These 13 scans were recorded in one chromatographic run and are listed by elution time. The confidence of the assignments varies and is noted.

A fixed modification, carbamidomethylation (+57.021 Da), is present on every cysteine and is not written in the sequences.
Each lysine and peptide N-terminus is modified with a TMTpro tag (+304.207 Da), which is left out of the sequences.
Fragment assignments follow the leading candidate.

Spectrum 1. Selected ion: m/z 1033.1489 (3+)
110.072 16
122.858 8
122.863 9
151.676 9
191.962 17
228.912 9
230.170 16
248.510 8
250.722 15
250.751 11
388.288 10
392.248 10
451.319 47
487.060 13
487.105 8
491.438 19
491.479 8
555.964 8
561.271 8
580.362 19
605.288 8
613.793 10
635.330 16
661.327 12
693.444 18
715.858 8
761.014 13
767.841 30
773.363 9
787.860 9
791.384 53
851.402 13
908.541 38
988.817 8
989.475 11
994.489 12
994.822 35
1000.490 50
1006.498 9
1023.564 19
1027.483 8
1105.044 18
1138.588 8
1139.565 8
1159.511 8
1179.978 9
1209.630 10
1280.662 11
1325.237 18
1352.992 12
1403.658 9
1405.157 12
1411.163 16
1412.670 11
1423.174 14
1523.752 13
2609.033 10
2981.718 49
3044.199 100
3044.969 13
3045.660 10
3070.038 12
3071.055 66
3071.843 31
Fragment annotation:
m/z 110.072: immonium H
m/z 392.248: b1
m/z 451.319: y1
m/z 580.362: y2
m/z 613.793: b9-98^2+
m/z 635.330: b3
m/z 693.444: y3
m/z 787.860: b11^2+
m/z 791.384: b5-98
m/z 908.541: y5
m/z 1000.490: precursor-98^3+
m/z 1023.564: y6
m/z 1027.483: precursor-17^3+
m/z 1105.044: y17^2+
m/z 1138.588: y7
m/z 1139.565: y18-98^2+
m/z 1209.630: y8
m/z 1280.662: y9
m/z 1523.752: y11
Peptide candidates:
- SNESS[Phospho]PNHSLHNEAADDSQLEK 0.90
- SNES[Phospho]SPNHSLHNEAADDSQLEK 0.10
Same sequence; the site is what is uncertain.
Calculated monoisotopic mass: 3096.4283 Da | Bond coverage: 12 of 21

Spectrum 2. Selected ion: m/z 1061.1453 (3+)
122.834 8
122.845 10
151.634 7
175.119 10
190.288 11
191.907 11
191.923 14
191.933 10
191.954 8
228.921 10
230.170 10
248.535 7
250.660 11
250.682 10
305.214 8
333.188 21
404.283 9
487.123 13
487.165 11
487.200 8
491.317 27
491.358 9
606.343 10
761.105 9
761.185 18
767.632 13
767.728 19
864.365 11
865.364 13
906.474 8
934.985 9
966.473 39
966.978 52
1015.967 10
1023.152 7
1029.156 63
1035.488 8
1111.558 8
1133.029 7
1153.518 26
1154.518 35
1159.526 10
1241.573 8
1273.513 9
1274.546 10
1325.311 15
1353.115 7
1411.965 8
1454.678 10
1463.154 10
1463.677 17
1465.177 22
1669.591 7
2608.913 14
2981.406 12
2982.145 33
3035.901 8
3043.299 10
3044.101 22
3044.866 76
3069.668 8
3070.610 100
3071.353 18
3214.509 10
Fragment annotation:
m/z 175.119: y1
m/z 305.214: tag ion
m/z 333.188: y3
m/z 404.283: b1
m/z 491.317: b2
m/z 606.343: b3
m/z 864.365: y8
m/z 1153.518: b8
m/z 1154.518: b8 iso1
Peptide candidates:
- VSDSESEDPQKGPAS[Phospho]DSEAEDASR 0.85
- another sequence or form 0.15
Calculated monoisotopic mass: 3180.4229 Da | Bond coverage: 7 of 23 | Taxon: Mus musculus

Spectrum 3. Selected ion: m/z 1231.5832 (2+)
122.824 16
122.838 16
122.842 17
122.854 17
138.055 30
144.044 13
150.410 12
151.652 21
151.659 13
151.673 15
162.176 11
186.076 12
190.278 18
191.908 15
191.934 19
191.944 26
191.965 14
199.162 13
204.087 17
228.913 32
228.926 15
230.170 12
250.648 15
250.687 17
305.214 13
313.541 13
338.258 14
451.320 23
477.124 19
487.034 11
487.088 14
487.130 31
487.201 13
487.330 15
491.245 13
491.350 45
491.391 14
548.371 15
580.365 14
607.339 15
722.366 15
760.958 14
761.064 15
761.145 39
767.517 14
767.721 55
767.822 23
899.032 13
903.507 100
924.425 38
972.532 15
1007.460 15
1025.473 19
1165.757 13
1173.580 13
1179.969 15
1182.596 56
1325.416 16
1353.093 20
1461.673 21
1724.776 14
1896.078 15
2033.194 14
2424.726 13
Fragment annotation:
m/z 305.214: tag ion
m/z 451.320: y1
m/z 580.365: y2
m/z 607.339: b3
m/z 722.366: b4
m/z 903.507: y5
m/z 924.425: b6
m/z 972.532: y6-98
m/z 1007.460: b7-18
m/z 1025.473: b7
m/z 1182.596: precursor-98^2+
m/z 1461.673: b12-98
Peptide candidates:
- SSQDSDTPAQAS[Phospho]PPEEK 0.99
Calculated monoisotopic mass: 2461.1507 Da | Bond coverage: 7 of 16 | Taxon: Mus musculus

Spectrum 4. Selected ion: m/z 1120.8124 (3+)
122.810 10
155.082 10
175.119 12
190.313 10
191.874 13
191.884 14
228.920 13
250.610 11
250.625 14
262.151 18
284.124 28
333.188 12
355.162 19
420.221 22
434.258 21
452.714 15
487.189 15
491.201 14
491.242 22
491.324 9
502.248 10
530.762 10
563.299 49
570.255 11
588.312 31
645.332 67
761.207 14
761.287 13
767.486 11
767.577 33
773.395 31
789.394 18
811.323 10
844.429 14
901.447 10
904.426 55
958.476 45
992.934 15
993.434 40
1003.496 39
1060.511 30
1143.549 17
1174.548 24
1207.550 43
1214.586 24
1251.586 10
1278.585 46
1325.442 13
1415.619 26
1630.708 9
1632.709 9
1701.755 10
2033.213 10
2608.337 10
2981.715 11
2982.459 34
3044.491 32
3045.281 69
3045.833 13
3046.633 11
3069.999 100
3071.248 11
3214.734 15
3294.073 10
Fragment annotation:
m/z 155.082: PG internal
m/z 175.119: y1
m/z 262.151: y2
m/z 284.124: PGE internal
m/z 333.188: y3
m/z 355.162: APGE internal
m/z 420.221: y4
m/z 434.258: b1
m/z 563.299: b2
m/z 570.255: PGEASQ internal
m/z 588.312: y6
m/z 645.332: y7
m/z 773.395: y8
m/z 789.394: b4
m/z 844.429: y9
m/z 901.447: y10
m/z 904.426: b5
m/z 958.476: y11
m/z 992.934: y22-98^2+
m/z 1003.496: b6
m/z 1060.511: b7
m/z 1143.549: b8-64
m/z 1174.548: y13
m/z 1207.550: b8
m/z 1214.586: b9-64
m/z 1278.585: b9
m/z 1415.619: y16-98
m/z 1630.708: y18-98
m/z 1701.755: b14-18
Peptide candidates:
- EEPEDVGM[Oxidation]APGEASQGS[Phospho]DSEGGAQGPASASR 0.85
- EEPEDVGM[Oxidation]APGEAS[Phospho]QGSDSEGGAQGPASASR 0.10
Same sequence; the site is what is uncertain.
Calculated monoisotopic mass: 3359.4058 Da | Bond coverage: 19 of 30 | Taxon: Mus musculus

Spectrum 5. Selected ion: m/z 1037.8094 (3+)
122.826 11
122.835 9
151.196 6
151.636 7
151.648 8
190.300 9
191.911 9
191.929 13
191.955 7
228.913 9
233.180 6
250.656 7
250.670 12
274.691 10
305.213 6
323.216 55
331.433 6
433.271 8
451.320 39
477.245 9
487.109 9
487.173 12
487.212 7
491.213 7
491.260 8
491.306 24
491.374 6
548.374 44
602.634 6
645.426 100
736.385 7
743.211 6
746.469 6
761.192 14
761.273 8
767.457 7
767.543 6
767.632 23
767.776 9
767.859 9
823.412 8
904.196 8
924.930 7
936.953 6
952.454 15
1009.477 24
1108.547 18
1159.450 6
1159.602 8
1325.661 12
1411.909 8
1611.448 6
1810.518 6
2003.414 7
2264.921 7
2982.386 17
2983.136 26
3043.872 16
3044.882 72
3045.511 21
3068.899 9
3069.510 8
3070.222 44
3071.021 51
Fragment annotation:
m/z 274.691: y2^2+
m/z 305.213: tag ion
m/z 323.216: y3^2+
m/z 433.271: b1
m/z 451.320: y1
m/z 548.374: y2
m/z 645.426: y3
m/z 736.385: b4
m/z 746.469: y4
m/z 823.412: b5
m/z 952.454: b6
m/z 1009.477: b7
m/z 1108.547: b8
Peptide candidates:
- QDTSSEGVS[Phospho]TVEDQNDSDSTPPK 0.45
- QDTSSEGVSTVEDQNDS[Phospho]DSTPPK 0.20
- QDTSSEGVST[Phospho]VEDQNDSDSTPPK 0.15
- QDTSSEGVSTVEDQNDSDS[Phospho]TPPK 0.10
Same sequence; the site is what is uncertain.
Taxon: Mus musculus

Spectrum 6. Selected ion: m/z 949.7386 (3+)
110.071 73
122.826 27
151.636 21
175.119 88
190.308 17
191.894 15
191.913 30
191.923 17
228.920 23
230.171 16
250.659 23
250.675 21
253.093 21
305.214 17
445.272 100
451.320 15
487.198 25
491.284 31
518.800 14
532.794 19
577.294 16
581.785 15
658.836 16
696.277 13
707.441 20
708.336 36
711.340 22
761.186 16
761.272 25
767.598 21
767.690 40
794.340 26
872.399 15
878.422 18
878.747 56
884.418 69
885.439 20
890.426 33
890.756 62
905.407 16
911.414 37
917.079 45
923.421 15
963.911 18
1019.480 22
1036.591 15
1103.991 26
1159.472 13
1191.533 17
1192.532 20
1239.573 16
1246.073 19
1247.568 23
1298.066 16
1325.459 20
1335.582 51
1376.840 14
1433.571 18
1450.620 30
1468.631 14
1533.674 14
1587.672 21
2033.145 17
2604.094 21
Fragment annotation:
m/z 110.071: immonium H
m/z 175.119: y1
m/z 305.214: tag ion
m/z 445.272: b2-98
m/z 532.794: b9-98^2+
m/z 577.294: y5
m/z 581.785: b9^2+
m/z 658.836: b11-98^2+
m/z 708.336: y6
m/z 711.340: b4
m/z 794.340: y15-98^2+
m/z 917.079: precursor-98^3+
m/z 1019.480: y9-98
m/z 1103.991: y22-98^2+
m/z 1191.533: y11-98
m/z 1192.532: y11-98 iso1
m/z 1335.582: y13-98
m/z 1433.571: y13
m/z 1450.620: y14-98
m/z 1587.672: y15-98
Peptide candidates:
- AS[Phospho]PALGSGHHDGSGDS[Phospho]LEMSSLDR 0.90
Calculated monoisotopic mass: 2846.1904 Da | Bond coverage: 6 of 23

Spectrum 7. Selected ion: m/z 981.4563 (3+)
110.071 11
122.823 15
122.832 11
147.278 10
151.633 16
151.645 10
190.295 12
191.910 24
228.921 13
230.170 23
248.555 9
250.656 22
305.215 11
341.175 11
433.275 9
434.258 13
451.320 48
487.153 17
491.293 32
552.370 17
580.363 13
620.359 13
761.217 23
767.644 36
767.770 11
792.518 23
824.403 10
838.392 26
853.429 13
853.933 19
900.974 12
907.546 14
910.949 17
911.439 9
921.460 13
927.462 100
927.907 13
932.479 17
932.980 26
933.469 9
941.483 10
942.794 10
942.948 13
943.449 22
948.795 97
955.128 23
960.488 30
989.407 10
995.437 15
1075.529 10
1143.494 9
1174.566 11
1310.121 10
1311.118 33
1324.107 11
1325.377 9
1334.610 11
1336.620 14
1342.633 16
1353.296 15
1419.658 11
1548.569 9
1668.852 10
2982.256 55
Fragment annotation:
m/z 305.215: tag ion
m/z 434.258: b1
m/z 451.320: y1
m/z 580.363: y2
m/z 620.359: b3
m/z 792.518: y4
m/z 838.392: b13-98^2+
m/z 907.546: y5
m/z 910.949: y13-64^2+
m/z 942.948: y13^2+
m/z 943.449: b6
m/z 948.795: precursor-98^3+
m/z 1075.529: b8-98
Peptide candidates:
- ESVVS[Phospho]GDDRAEEDM[Oxidation]DDVLEK 0.95
Calculated monoisotopic mass: 2941.3397 Da | Bond coverage: 8 of 19 | Taxon: Mus musculus

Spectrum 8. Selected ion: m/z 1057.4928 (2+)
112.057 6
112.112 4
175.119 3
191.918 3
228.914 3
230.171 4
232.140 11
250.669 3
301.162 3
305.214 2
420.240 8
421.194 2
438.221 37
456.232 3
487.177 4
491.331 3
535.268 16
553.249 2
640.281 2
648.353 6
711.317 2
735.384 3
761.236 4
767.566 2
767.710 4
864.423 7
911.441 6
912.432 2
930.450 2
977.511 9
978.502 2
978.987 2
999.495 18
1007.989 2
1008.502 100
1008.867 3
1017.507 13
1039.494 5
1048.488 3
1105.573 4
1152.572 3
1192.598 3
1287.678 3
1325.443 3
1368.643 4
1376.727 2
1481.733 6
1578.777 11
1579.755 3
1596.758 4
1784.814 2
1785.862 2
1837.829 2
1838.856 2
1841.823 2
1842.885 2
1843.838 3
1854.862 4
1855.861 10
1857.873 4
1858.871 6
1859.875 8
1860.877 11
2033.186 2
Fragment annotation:
m/z 175.119: y1
m/z 232.140: y2
m/z 301.162: y3-98
m/z 305.214: tag ion
m/z 420.240: b1
m/z 438.221: y4-98
m/z 535.268: b2
m/z 553.249: y5-98
m/z 640.281: y6-98
m/z 648.353: b3
m/z 711.317: y7-98
m/z 735.384: b4
m/z 864.423: b5
m/z 911.441: y9-98
m/z 977.511: b6
m/z 1008.502: precursor-98^2+
m/z 1039.494: y10-98
m/z 1048.488: precursor-18^2+
m/z 1105.573: b7
m/z 1152.572: y11-98
m/z 1192.598: b8
m/z 1287.678: b9-18
m/z 1368.643: y13-98
m/z 1376.727: b10
m/z 1481.733: y14-98
m/z 1578.777: b12
m/z 1596.758: y15-98
Peptide candidates:
- DDISEIQSLASDHS[Phospho]GR 0.99
Calculated monoisotopic mass: 2112.9649 Da | Bond coverage: 12 of 15 | Taxon: Mus musculus

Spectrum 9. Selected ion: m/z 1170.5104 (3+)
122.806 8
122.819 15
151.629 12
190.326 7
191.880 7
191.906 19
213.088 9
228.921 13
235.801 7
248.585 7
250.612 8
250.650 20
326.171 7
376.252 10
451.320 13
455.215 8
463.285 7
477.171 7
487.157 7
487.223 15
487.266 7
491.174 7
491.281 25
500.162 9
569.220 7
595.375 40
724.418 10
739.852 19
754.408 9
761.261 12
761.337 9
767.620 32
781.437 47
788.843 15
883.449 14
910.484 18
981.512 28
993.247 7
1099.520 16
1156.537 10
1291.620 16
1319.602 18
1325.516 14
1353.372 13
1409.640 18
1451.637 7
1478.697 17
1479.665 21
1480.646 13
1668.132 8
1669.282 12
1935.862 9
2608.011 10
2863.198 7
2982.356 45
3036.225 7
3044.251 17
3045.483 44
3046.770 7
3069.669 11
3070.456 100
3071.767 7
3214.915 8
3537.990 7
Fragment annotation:
m/z 326.171: PDL internal
m/z 376.252: b1
m/z 451.320: y1
m/z 455.215: PDLE internal
m/z 463.285: b2
m/z 595.375: y3
m/z 724.418: y4
m/z 739.852: y12-98^2+
m/z 754.408: b4
m/z 781.437: y5
m/z 788.843: y12^2+
m/z 883.449: b5
m/z 910.484: y6
m/z 981.512: y7
m/z 1099.520: b7
m/z 1156.537: b8
m/z 1291.620: a9
m/z 1319.602: b9
m/z 1451.637: a10
m/z 1478.697: y12-98
m/z 1479.665: b10
Peptide candidates:
- ASYQETDGYCPDLEPS[Phospho]DSEAEGEGSK 0.50
- ASYQETDGYCPDLEPSDS[Phospho]EAEGEGSK 0.50
Same sequence; the site is what is uncertain.
Taxon: Mus musculus

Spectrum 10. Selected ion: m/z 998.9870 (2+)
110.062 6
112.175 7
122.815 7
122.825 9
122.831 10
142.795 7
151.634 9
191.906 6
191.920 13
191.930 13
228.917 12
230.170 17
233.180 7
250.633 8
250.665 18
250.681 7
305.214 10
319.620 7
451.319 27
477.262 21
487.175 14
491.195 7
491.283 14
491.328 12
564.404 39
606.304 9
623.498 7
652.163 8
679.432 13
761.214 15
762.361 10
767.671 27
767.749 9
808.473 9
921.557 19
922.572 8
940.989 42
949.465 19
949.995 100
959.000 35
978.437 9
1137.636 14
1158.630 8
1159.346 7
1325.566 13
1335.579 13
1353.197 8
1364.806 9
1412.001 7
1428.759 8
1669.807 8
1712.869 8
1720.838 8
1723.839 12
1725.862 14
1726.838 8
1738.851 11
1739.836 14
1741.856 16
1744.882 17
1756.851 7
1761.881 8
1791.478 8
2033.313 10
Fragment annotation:
m/z 305.214: tag ion
m/z 451.319: y1
m/z 477.262: b2
m/z 564.404: y2
m/z 606.304: b3
m/z 679.432: y3
m/z 762.361: b5-98
m/z 808.473: y4
m/z 921.557: y5
m/z 949.995: precursor-98^2+
m/z 978.437: b7-98
m/z 1137.636: y7
m/z 1335.579: b10-98
Peptide candidates:
- GDESS[Phospho]TDLEDLK 0.55
- GDES[Phospho]STDLEDLK 0.40
Same sequence; the site is what is uncertain.
Taxon: Mus musculus

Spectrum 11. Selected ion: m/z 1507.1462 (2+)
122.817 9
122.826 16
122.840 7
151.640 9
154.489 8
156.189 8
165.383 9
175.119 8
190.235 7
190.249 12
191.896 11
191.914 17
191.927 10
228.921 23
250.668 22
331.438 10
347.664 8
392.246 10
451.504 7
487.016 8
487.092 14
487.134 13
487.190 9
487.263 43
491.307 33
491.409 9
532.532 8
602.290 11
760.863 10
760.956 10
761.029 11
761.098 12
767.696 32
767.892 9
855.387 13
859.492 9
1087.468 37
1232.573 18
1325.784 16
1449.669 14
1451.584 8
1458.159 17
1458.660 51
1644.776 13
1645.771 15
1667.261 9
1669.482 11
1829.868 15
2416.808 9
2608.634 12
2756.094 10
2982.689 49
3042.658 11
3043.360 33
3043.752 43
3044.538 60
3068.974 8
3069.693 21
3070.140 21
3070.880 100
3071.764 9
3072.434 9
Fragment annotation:
m/z 175.119: y1
m/z 392.246: b1
m/z 487.263: y5
m/z 602.290: y6
m/z 855.387: b5
m/z 1087.468: b7-98
m/z 1232.573: y12
m/z 1458.159: precursor-98^2+
m/z 1458.660: precursor-98^2+ iso1
m/z 1644.776: y16
m/z 1645.771: y16 iso1
Peptide candidates:
- SSCSEYS[Phospho]PSPSLDSEAETLDGGPTR 0.75
- SSCSEYSPS[Phospho]PSLDSEAETLDGGPTR 0.15
Same sequence; the site is what is uncertain.
Taxon: Mus musculus

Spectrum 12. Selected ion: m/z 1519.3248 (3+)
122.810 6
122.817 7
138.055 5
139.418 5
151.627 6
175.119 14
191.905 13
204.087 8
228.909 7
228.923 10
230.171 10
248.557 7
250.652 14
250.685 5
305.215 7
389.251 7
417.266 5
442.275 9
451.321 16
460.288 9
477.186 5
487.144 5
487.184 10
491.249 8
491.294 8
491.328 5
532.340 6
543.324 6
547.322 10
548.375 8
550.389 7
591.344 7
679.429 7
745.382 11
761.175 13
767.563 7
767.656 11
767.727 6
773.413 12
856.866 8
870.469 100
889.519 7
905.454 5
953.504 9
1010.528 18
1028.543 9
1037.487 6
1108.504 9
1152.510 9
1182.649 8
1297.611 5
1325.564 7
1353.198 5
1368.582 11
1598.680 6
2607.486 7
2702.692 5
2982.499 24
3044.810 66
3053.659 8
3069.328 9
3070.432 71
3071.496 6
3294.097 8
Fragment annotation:
m/z 175.119: y1
m/z 305.215: tag ion
m/z 389.251: y3
m/z 442.275: b1
m/z 460.288: y4
m/z 543.324: b2
m/z 547.322: y5
m/z 745.382: b4
m/z 773.413: y7
m/z 856.866: b13^2+
m/z 870.469: y8
m/z 953.504: y9-98
m/z 1010.528: y10-98
m/z 1037.487: b6
m/z 1108.504: y10
m/z 1152.510: b7
m/z 1368.582: b9
m/z 1598.680: b11
m/z 3069.328: y28-18
Peptide candidates:
- HTSDYEDTDTEGGAYTDQELDETLNDEVGT[Phospho]PPESAITR 0.90
Calculated monoisotopic mass: 4554.9520 Da | Bond coverage: 15 of 37 | Taxon: Mus musculus

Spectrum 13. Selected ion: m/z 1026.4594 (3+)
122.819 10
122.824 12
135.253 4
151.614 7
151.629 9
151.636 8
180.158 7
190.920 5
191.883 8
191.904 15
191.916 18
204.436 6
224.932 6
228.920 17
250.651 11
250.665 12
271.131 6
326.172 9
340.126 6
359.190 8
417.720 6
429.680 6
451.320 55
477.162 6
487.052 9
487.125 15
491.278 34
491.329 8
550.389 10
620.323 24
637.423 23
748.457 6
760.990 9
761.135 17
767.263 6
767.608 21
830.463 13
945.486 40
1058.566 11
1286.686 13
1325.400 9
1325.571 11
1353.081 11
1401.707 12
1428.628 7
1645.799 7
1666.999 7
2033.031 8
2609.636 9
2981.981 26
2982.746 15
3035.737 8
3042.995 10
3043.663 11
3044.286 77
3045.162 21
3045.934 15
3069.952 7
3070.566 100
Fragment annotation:
m/z 326.172: PLD internal
m/z 451.320: y1
m/z 491.278: b2
m/z 550.389: y2
m/z 620.323: b3
m/z 637.423: y3
m/z 748.457: y4-17
m/z 830.463: b5
m/z 945.486: b6
m/z 1058.566: b7
m/z 1286.686: b9
m/z 1401.707: b10
Peptide candidates:
- ADEPLDLEVDM[Oxidation]AS[Phospho]EDS[Phospho]DQSVK 0.99
Calculated monoisotopic mass: 3076.3370 Da | Bond coverage: 10 of 20 | Taxon: Mus musculus

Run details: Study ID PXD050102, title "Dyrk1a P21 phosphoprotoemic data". The sample derives from Mus musculus. Experimental condition: material: whole brain; time: postnatal day 21; extract: phosphopeptide immunoaffinity enrichment. The peptides result from digestion with trypsin. Mass spectrometer: Orbitrap Fusion. Fragmentation method: HCD.